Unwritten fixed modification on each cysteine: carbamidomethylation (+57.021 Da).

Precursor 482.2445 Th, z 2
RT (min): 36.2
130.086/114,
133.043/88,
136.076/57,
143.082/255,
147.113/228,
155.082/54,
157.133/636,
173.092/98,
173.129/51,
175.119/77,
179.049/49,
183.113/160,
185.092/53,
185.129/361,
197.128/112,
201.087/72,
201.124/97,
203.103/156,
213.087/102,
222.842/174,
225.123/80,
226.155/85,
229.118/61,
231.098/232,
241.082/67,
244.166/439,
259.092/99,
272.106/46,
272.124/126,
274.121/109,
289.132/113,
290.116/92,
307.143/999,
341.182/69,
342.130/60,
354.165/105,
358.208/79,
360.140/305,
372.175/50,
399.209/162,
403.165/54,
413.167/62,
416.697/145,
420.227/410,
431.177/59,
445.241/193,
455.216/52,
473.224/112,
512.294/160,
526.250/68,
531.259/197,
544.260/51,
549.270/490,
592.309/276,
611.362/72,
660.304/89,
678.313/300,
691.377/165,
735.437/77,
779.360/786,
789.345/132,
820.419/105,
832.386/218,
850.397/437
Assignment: LATEELCK
Estimated confidence: 99%
Modified residues: only the fixed ones; Molecular formula: C40H70N10O15S; Theoretical neutral mass: 962.4743 Da; Error: +0.2 ppm; Order taken from the database: none
Fragment assignments: 147.113: y1, 307.143: y2, 420.227: y3, 549.270: y4, 678.313: y5, 779.360: y6, 850.397: y7, 185.129: b2, 544.260: b5, 130.086: y1-NH3, 289.132: y2-H2O, 290.116: y2-NH3, 531.259: y4-H2O, 660.304: y5-H2O, 832.386: y7-H2O, 416.697: y7-H2O++, 526.250: b5-H2O, 157.133: a2, 155.082: internal AT-H2O, 173.092: internal AT, 203.103: internal TE-CO, 213.087: internal TE-H2O, 231.098: internal TE, 241.082: internal EE-H2O, 259.092: internal EE, 274.121: internal LC, 342.130: internal TEE-H2O, 354.165: internal EEL-H2O, 360.140: internal TEE, 372.175: internal EEL, 403.165: internal ELC, 431.177: internal ATEE, 473.224: internal TEEL, 133.043: imm C(cam)

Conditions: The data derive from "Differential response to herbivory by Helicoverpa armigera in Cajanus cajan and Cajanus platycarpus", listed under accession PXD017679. This one is from Cajanus cajan. Sample details: material: leaf. Proteins were proteolysed with trypsin. Spectra were acquired on Q Exactive HF.